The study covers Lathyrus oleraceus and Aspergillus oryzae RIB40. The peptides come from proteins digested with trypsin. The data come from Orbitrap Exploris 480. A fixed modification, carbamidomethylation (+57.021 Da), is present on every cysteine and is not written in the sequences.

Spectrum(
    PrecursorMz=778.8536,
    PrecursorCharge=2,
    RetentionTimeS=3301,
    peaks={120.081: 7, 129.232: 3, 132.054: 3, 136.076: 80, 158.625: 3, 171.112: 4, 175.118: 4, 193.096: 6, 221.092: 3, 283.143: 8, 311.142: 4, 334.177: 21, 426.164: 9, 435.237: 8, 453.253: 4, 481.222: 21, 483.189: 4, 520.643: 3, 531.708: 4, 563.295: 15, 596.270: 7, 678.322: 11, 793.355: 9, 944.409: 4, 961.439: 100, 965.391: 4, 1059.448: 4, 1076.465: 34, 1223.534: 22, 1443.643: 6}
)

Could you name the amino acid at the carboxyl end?
Arginine, i.e. R.

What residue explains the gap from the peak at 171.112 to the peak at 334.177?
Between the peaks lies a gap of 163.065, matching tyrosine (Y), for which the residue mass is 163.063.

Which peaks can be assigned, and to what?
175.118 -> y1, 435.237 -> y3, 563.295 -> y4, 678.322 -> y5, 793.355 -> y6, 961.439 -> y8, 481.222 -> y8++, 1076.465 -> y9, 1223.534 -> y10, 171.112 -> b2, 334.177 -> b3, 596.270 -> b5, 944.409 -> y8-NH3, 1059.448 -> y9-NH3, 193.096 -> internal GY-CO, 221.092 -> internal GY, 283.143 -> internal YF-CO, 311.142 -> internal YF, 426.164 -> internal YFD, 483.189 -> internal GYFD, 120.081 -> imm(F), 136.076 -> imm(Y)

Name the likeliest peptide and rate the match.
LGYFDPADDQPYR
How sure: firm, 99%

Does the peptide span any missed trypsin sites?
Missed cleavages: none.

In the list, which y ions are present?
y1, y3, y4, y5, y6, y8, y9 and y10.

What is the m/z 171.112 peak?
The identity of the m/z 171.112 peak is b2: the first 2 residues (LG), charge 1+.